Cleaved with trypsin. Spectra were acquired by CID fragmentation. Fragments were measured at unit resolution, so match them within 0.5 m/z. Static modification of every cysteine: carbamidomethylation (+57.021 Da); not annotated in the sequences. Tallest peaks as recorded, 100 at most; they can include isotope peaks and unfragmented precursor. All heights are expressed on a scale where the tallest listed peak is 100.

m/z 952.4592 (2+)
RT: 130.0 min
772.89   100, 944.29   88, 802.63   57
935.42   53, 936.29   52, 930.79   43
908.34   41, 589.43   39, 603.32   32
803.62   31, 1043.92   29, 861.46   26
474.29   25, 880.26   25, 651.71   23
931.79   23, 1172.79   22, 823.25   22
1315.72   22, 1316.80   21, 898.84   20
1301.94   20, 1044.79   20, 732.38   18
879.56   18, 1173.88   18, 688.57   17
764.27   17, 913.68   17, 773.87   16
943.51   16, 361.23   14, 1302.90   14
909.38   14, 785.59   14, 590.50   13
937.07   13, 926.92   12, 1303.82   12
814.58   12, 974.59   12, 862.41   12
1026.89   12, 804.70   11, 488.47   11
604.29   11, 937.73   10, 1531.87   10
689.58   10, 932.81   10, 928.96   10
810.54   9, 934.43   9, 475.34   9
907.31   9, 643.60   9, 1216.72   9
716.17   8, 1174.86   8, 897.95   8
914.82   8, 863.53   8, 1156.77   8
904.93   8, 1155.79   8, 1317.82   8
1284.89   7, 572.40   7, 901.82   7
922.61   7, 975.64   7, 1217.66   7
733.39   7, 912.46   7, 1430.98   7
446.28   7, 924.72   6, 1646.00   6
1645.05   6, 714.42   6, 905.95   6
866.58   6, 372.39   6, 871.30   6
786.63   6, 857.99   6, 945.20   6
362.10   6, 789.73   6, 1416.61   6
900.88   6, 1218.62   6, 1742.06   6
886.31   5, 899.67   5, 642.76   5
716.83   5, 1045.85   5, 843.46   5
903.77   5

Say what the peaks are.
488.47 -> y4 | 589.43 -> y5 +T | 688.57 -> y6 +V | 802.63 -> y7 +N | 930.79 -> y8 +K | 1172.79 -> y10 +EL | 1301.94 -> y11 +E | 651.71 -> y11++ | 1430.98 -> y12 +E | 716.17 -> y12++ | 772.89 -> y13++ +L | 361.23 -> b3 +[Formyl]-CGD | 474.29 -> b4 +L | 603.32 -> b5 +E | 732.38 -> b6 +E | 861.46 -> b7 +E | 974.59 -> b8 +L | 1216.72 -> b10 +KN | 1315.72 -> b11 +V | 1416.61 -> b12 +T | 879.56 -> b15++ +NNL | 572.40 -> y5-NH3 | 785.59 -> y7-NH3 | 913.68 -> y8-NH3 | 1155.79 -> y10-NH3 | 1284.89 -> y11-NH3 | 714.42 -> b6-H2O | 843.46 -> b7-H2O | 446.28 -> a4 | 943.51 -> p-H2O++ | 475.34 -> b4 isotope | 590.50 -> y5 isotope | 604.29 -> b5 isotope | 689.58 -> y6 isotope | 733.39 -> b6 isotope | 786.63 -> y7-NH3 isotope | 803.62 -> y7 isotope | 862.41 -> b7 isotope | 914.82 -> y8-NH3 isotope | 931.79 -> y8 isotope | 975.64 -> b8 isotope | 1173.88 -> y10 isotope | 1217.66 -> b10 isotope | 1302.90 -> y11 isotope | 1316.80 -> b11 isotope

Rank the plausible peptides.
[Formyl]-CGDLEEELKNVTNNLK (prob. 90%)